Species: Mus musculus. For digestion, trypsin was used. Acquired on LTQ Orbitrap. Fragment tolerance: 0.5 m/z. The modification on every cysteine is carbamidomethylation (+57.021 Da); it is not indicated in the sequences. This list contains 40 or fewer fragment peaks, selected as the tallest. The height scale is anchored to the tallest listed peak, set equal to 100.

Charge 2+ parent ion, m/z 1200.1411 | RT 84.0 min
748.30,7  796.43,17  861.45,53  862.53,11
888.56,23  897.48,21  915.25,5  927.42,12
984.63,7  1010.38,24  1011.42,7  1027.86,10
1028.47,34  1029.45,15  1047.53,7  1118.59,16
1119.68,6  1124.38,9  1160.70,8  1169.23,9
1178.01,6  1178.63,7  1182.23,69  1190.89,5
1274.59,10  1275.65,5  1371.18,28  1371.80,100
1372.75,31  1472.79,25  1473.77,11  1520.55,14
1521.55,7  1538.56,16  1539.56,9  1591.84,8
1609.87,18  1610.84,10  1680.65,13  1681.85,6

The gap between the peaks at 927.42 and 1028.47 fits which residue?
The residue matching the gap of 101.05 is threonine (T), residue mass 101.05.

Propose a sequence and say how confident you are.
{"LTLYDIAHTPGVAADLSHIETR(+6)": "secure, 99%"}

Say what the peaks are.
748.30 = y6; 796.43 = y15-H2O++; 861.45 = y7; 862.53 = y7 isotope; 888.56 = y17-H2O++; 897.48 = y17++; 927.42 = b8; 1010.38 = b9-H2O; 1011.42 = b9-H2O isotope; 1028.47 = b9; 1029.45 = b9 isotope; 1047.53 = y9; 1118.59 = y10; 1119.68 = y10 isotope; 1274.59 = y12; 1275.65 = y12 isotope; 1371.80 = y13; 1372.75 = y13 isotope; 1472.79 = y14; 1473.77 = y14 isotope; 1538.56 = b15; 1539.56 = b15 isotope; 1591.84 = y15-H2O; 1609.87 = y15; 1610.84 = y15 isotope; 1680.65 = y16